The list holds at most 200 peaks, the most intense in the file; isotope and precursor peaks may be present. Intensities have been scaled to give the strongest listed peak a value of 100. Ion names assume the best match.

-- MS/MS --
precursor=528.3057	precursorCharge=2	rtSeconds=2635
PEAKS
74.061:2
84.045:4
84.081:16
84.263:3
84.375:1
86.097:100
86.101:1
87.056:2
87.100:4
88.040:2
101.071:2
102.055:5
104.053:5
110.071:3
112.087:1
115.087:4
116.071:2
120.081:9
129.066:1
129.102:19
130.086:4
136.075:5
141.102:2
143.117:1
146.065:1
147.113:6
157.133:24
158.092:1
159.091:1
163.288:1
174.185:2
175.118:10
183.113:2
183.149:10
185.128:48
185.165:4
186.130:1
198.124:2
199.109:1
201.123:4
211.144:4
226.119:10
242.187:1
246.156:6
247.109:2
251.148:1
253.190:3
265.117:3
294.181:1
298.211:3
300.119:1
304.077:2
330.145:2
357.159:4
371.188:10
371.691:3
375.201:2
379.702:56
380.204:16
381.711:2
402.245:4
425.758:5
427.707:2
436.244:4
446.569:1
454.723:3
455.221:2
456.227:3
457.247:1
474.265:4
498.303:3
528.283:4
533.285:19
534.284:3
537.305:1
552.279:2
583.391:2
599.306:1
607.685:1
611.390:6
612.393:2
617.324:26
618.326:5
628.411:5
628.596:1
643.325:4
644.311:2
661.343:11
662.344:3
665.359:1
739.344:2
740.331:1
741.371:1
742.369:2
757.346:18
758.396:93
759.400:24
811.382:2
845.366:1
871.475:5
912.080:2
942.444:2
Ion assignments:
- 175.118: y1 +R
- 402.245: y3 +VQ
- 533.285: y4 +M
- 661.343: y5 +Q
- 758.396: y6 +P
- 379.702: y6^2
- 871.475: y7 +I
- 436.244: y7^2
- 185.128: b2 +AL
- 298.211: b3 +I
- 158.092: y1-17
- 644.311: y5-17
- 741.371: y6-17
- 371.188: y6-17^2
- 157.133: a2
- 183.149: internal IP-28
- 198.124: internal PQ-28
- 211.144: internal IP
- 226.119: internal PQ
- 357.159: internal PQM
- 456.227: internal PQMV
- 84.045: immonium Q-17
- 86.097: immonium L/I
- 101.071: immonium Q
- 104.053: immonium M
- 112.087: immonium R-17
- 87.100: immonium L/I+i
- 186.130: b2+i
- 371.691: y6-17^2+i
- 380.204: y6^2+i
- 534.284: y4+i
- 662.344: y5+i
- 759.400: y6+i
Possible identities: {"ALIPQMVQR": "high, 99%"}
PTMs: none
Molecular formula: C46H82N14O12S
Intensity explained: 67%
Bond coverage: 6 of 8
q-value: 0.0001
Precursor neutral mass: 1054.597 Da

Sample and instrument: Species sampled: Maribacter sp. MAR_2009_72. Experimental condition: strain: MAR_2009_72 (DSM 29384); material: cells; medium: HaHa_100V with 0.3 g/L casamino acids; treatment: galactose; dose: 2 g/L; time: harvest at OD600 0.25. The proteins were cleaved with trypsin. Mass spectrometer: Q Exactive HF. Fragmentation method: HCD.